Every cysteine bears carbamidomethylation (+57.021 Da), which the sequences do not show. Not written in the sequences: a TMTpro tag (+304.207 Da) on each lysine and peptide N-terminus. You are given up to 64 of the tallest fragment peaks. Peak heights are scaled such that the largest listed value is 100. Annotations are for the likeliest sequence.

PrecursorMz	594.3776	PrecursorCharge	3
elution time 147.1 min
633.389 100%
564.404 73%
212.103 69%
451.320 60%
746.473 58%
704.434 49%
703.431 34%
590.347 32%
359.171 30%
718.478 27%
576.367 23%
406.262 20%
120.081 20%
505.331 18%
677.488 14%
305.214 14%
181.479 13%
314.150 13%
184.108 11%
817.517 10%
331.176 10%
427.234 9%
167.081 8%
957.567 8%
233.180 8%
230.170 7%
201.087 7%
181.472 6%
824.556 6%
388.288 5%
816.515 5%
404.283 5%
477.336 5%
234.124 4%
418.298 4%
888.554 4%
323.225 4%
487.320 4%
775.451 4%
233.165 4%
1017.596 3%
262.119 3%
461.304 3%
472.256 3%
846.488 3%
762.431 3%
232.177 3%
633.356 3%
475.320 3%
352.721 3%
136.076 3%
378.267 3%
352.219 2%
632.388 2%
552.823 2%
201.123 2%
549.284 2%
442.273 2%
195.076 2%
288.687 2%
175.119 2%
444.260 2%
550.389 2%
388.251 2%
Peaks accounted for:
ion	m/z
F immonium	120.081
int. PN-CO	184.108
int. PN	212.103
int. NF-CO	234.124
int. NF	262.119
tag ion	305.214
int. PNF	359.171
a1+	378.267
b1+	406.262
y1+	451.320
int. IPNF	472.256
a2+	477.336
b2-H2O+	487.320
b2+	505.331
y2+	564.404
b3+	576.367
b4+	633.389
y3+	677.488
a5+	718.478
b5+	746.473
y4+	824.556
b7+	957.567
Candidate: TVAGIPNFILK (99%)
Modified residues: only the fixed ones
Error: +0.1 ppm
Intensity explained: 66%
Bonds covered: 9 of 10
Neutral mass: 1780.111 Da
Order taken from the database: P6-N7

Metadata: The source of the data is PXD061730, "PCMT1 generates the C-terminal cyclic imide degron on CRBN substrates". The study covers Homo sapiens and Mus musculus. Sample details: run type: fraction series; material: hippocampus; tmt channels: wild type and Crbn knockout mice (4 each); fraction: 14. The proteins underwent trypsin digestion. Acquired on Orbitrap Eclipse with HCD.